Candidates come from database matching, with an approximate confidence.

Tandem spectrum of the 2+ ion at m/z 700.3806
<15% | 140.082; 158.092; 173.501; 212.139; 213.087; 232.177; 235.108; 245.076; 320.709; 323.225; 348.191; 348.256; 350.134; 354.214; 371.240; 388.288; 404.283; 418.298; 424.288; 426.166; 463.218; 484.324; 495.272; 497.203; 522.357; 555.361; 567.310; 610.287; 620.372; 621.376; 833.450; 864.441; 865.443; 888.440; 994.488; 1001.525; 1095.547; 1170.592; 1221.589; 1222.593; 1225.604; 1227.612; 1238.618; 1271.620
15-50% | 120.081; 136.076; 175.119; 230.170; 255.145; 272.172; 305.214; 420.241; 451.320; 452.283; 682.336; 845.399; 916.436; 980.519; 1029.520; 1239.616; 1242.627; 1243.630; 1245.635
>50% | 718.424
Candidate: (tmtpro)-DFDYALVPR
How sure: 99%
PTMs: a TMTpro tag on the N-terminus; Elemental formula: C59[13C]7H99N13[15N]2O18; Monoisotopic mass: 1398.7468 Da; Error: -0.1 ppm; Bonds covered: 8 of 8; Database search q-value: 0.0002; Protein match: PNMA family member 3 (Pnma3, D3Z8Y9); Residues: 72-80; Observed mass: 1398.747 Da; Residues whose order the peaks leave open: none
Peak labels: 718.424 [y6]; 272.172 [y2]; 255.145 [y2-NH3]; 916.436 [b5]; 980.519 [y8]; 682.336 [b3]; 120.081 [imm. F]; 175.119 [y1]; 845.399 [b4]; 420.241 [b1]; 1029.520 [b6]; 305.214 [tag ion]; 136.076 [imm. Y]; 371.240 [y3]; 348.191 [YAL internal]; 354.214 [y3-NH3]; 555.361 [y5]; 158.092 [y1-NH3]; 497.203 [FDYA internal]; 235.108 [YA internal]; 833.450 [y7]; 484.324 [y4]; 426.166 [FDY internal]; 888.440 [a5]; 567.310 [b2]; 1001.525 [a6]; 463.218 [DYAL internal]; 350.134 [DYA internal]

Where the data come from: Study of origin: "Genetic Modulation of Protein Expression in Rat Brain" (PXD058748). This one is from Rattus norvegicus. Experimental condition: material: whole brain. Protein cleavage by trypsin. MS2 spectra: HCD, acquired on Orbitrap Fusion.